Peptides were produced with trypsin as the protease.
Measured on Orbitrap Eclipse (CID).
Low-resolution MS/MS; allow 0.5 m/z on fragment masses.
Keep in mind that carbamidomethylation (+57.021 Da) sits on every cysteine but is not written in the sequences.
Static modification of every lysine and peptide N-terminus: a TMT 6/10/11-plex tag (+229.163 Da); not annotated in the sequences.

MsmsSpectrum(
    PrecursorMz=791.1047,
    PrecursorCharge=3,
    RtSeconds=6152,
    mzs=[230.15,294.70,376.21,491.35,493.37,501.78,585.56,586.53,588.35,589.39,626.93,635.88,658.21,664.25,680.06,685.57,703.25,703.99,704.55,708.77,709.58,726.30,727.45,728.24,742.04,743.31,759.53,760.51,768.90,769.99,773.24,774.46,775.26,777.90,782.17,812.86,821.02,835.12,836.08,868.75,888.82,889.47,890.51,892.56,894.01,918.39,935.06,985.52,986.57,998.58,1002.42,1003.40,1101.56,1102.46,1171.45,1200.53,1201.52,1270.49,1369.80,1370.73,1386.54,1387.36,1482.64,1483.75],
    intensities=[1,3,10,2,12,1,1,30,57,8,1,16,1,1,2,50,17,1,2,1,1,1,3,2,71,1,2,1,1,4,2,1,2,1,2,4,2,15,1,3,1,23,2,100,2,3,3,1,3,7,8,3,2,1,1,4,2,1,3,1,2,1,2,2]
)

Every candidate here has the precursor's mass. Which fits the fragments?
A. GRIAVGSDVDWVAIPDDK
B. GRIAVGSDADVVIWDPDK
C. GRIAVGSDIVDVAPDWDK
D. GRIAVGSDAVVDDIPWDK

B, peptide GRIAVGSDADVVIWDPDK.

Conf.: firm
Fragment ions: 376.21 y1, 588.35 y3, 294.70 y3++, 703.25 y4, 889.47 y5, 1002.42 y6, 1101.56 y7, 1200.53 y8, 493.37 b8++, 586.53 b10++, 635.88 b11++, 1369.80 b12, 685.57 b12++, 1482.64 b13, 742.04 b13++, 835.12 b14++, 892.56 b15++, 998.58 b17++, 589.39 y3 M+1, 890.51 y5 M+1, 1003.40 y6 M+1, 1102.46 y7 M+1, 1201.52 y8 M+1, 1370.73 b12 M+1